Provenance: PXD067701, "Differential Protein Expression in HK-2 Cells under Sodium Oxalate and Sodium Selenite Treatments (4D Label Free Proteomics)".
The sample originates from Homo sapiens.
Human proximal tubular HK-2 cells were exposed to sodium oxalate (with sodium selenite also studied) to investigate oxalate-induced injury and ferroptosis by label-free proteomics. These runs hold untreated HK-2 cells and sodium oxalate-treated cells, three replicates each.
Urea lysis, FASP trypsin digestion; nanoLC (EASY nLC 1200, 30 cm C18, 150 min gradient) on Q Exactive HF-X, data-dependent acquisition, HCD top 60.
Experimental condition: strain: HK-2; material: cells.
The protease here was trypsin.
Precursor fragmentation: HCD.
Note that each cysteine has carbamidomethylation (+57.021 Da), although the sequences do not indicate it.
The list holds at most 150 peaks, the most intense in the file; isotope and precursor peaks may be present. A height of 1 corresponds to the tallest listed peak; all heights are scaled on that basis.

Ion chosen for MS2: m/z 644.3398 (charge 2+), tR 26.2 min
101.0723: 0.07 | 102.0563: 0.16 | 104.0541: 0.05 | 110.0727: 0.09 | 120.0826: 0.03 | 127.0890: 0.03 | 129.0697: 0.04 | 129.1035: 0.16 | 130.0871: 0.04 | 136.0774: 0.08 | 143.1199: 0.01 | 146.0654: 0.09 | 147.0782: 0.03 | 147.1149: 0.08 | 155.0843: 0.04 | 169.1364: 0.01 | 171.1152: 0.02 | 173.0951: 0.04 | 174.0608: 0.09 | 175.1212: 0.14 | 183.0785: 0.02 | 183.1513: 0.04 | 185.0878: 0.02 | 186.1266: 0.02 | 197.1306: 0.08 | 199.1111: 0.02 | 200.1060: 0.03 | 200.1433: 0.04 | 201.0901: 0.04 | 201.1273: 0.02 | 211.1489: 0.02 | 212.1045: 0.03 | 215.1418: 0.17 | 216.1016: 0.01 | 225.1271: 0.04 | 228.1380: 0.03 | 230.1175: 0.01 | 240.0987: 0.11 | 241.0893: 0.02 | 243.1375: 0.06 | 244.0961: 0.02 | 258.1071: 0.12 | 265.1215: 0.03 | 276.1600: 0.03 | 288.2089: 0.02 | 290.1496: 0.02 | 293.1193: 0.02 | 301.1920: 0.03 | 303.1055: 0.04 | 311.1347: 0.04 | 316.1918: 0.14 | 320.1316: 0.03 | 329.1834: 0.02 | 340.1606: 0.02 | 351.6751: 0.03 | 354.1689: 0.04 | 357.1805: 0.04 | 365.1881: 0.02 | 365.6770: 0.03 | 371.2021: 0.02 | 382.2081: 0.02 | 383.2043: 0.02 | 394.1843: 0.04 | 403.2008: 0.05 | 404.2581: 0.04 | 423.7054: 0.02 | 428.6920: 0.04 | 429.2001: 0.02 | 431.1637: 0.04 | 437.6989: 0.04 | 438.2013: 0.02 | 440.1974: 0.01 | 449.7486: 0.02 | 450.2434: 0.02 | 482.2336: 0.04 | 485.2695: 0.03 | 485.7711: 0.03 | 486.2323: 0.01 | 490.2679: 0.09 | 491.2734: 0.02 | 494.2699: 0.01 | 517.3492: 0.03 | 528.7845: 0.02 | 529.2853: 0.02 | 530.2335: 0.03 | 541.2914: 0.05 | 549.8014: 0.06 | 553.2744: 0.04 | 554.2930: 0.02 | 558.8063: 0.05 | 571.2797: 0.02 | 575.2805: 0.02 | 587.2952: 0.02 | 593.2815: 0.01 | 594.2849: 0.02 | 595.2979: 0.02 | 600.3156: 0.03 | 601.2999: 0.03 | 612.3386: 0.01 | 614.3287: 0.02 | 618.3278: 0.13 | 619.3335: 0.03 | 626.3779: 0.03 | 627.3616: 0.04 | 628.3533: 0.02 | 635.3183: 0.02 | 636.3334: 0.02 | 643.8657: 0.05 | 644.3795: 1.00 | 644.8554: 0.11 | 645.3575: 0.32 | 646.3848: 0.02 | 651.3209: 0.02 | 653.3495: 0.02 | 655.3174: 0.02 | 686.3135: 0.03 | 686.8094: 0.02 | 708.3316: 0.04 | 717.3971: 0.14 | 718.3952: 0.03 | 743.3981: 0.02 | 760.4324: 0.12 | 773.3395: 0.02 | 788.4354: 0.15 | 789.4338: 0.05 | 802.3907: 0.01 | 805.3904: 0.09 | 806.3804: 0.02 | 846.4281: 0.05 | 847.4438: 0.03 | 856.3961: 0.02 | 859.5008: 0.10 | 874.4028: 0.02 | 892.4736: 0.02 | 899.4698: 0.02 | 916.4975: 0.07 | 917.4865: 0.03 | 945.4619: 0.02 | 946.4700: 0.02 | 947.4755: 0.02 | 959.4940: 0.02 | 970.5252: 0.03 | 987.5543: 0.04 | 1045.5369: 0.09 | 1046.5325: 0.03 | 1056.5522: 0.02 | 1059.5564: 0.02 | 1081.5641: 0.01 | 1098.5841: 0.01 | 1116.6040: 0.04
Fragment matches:
ion	m/z
y1	175.1212
y2	290.1496
y4	490.2679
y5	618.3278
y6	717.3971
y7	788.4354
y8	916.4975
y9	1045.5369
b2	243.1375
b5	571.2797
y5-H2O	600.3156
y5-NH3	601.2999
y8-NH3	899.4698
y8-H2O++	449.7486
b2-H2O	225.1271
b3-H2O	354.1689
b4-H2O	482.2336
a1	102.0563
a2	215.1418
QSL internal	329.1834
imm(Q)	101.0723
y4 M+1	491.2734
y5 M+1	619.3335
y6 M+1	718.3952
y7 M+1	789.4338
y9 M+1	1046.5325
Hits:
#1 EIEQAVQSLDR | confident
Share of listed intensity explained: 23%
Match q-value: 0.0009
Protein: Actin-related protein 2/3 complex subunit 5-like protein (ARPC5L, Q9BPX5)
Organism: Homo sapiens
Measured neutral mass: 1286.665 Da
Specificity: one end was not made by the enzyme
Stretches of unproven order: E1-I2, S8-L9